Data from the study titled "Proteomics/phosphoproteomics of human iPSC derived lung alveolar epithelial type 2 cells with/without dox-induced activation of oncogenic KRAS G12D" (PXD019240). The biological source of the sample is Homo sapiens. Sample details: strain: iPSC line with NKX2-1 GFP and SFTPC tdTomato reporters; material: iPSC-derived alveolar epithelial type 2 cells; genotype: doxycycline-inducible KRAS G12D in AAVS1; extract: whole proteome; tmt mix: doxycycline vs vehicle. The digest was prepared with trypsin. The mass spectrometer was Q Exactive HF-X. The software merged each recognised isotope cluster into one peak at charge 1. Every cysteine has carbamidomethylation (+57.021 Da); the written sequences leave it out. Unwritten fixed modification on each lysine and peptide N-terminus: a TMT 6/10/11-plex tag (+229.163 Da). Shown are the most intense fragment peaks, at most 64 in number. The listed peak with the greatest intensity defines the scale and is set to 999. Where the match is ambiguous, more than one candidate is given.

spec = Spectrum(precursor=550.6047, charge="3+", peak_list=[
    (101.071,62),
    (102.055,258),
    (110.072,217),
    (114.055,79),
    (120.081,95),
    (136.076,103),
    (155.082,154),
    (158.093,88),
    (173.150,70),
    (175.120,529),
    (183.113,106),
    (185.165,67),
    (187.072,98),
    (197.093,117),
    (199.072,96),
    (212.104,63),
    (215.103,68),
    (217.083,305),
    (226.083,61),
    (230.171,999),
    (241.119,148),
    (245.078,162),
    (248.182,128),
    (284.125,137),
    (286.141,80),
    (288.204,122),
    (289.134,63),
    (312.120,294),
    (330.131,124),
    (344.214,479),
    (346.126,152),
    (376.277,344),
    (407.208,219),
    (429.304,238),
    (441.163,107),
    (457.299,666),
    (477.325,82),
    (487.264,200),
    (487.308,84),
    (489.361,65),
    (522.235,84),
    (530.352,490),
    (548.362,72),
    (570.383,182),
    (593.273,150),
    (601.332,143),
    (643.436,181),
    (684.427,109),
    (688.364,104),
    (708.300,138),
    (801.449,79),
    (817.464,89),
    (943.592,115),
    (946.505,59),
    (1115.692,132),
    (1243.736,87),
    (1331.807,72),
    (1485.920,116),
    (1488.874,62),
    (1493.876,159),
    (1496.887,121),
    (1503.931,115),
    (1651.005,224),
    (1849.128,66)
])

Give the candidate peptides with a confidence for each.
{"NIINEEDADTMR": "99%"}

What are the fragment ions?
175.120 = y1, 407.208 = y3, 522.235 = y4, 593.273 = y5, 708.300 = y6, 344.214 = b1, 457.299 = b2, 570.383 = b3, 684.427 = b4, 158.093 = y1-NH3, 289.134 = y2-NH3, 429.304 = a2, 102.055 = imm. E, 230.171 = intact tag